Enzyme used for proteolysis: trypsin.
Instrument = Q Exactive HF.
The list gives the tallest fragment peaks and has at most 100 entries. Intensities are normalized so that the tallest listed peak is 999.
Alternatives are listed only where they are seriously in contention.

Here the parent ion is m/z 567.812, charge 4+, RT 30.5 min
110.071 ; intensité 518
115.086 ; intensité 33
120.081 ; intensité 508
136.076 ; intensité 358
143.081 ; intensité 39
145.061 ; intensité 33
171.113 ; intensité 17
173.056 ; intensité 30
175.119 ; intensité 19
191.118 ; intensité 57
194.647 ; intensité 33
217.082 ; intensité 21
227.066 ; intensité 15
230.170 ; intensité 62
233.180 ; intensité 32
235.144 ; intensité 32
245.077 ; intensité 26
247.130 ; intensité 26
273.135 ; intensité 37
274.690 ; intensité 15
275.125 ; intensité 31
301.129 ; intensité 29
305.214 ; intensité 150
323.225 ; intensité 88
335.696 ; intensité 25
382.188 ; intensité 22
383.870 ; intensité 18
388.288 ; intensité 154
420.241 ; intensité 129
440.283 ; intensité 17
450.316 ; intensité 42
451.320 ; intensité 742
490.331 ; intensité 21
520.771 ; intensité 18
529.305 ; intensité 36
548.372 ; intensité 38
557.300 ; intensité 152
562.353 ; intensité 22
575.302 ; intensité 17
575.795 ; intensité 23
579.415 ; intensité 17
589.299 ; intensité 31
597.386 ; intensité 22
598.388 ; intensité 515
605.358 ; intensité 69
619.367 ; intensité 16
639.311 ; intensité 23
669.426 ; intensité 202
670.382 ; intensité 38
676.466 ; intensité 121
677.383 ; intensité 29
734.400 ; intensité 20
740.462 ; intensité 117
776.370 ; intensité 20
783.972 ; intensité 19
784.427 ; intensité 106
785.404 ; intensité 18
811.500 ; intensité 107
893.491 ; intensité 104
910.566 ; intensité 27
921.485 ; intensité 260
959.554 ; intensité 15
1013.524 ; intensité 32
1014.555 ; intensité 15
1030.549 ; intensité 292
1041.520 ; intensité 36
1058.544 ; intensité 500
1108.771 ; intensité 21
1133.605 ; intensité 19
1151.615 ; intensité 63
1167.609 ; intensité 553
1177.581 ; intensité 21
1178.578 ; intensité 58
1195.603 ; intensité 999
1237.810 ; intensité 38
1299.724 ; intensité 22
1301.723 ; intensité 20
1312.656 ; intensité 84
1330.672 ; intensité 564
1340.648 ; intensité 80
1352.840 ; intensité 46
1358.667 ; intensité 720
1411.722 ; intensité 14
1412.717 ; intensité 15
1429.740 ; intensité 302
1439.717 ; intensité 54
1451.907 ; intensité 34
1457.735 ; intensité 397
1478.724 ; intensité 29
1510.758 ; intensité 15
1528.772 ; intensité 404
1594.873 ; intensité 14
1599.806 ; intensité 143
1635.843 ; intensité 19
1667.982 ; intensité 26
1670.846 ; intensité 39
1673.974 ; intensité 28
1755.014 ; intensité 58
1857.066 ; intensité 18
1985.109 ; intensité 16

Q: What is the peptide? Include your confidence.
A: (+304.21)-DHLNHHHYVAAAFK(+304.21)
Posterior probability: 0.99

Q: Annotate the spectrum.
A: {"110.071": "immonium H", "115.086": "internal AA-CO", "120.081": "immonium F", "136.076": "immonium Y", "143.081": "internal AA", "171.113": "internal VA", "247.130": "internal HH-CO", "273.135": "internal HY-CO", "275.125": "internal HH", "301.129": "internal HY", "305.214": "whole tag", "335.696": "b3 2+", "420.241": "b1", "451.320": "y1", "520.771": "b6-H2O 2+", "529.305": "a2", "557.300": "b2", "589.299": "b7-H2O 2+", "598.388": "y2", "669.426": "y3", "670.382": "b3", "734.400": "y10-NH3 2+", "740.462": "y4", "784.427": "b4", "811.500": "y5", "893.491": "a5", "910.566": "y6", "921.485": "b5", "1030.549": "a6", "1041.520": "b6-NH3", "1058.544": "b6", "1167.609": "a7", "1178.578": "b7-NH3", "1195.603": "b7", "1330.672": "a8", "1340.648": "b8-H2O", "1358.667": "b8", "1429.740": "a9", "1439.717": "b9-H2O", "1457.735": "b9", "1510.758": "b10-H2O", "1528.772": "b10", "1599.806": "b11", "1670.846": "b12"}

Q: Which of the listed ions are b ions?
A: b1, b2, b3, b4, b5, b6, b7, b8, b9, b10, b11 and b12.

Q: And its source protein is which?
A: Leucine-rich repeat-containing protein 4B (Lrrc4b, P0CC10), residues 656 to 669; the same sequence is also encoded elsewhere (other genes: 1).

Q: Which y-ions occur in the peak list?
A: y1, y2, y3, y4, y5 and y6.

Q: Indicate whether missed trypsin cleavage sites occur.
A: No missed cleavages.